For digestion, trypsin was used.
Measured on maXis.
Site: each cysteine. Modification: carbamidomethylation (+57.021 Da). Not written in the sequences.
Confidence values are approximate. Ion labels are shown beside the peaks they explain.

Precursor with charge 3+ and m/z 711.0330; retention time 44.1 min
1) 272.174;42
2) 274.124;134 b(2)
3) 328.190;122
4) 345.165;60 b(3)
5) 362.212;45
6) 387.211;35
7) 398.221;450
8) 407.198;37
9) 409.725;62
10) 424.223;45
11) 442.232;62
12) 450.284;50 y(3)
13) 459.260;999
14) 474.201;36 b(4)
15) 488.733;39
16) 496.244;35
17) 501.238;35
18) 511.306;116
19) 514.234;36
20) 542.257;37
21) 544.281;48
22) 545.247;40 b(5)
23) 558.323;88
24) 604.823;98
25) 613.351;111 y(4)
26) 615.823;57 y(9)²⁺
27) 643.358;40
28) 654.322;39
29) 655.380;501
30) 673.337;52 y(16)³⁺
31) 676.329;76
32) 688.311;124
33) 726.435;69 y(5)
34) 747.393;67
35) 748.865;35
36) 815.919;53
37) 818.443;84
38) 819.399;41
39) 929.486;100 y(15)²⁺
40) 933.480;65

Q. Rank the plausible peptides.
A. ICAEAEKVFNQDLYFKR
Estimated probability: 99%
Could also be: -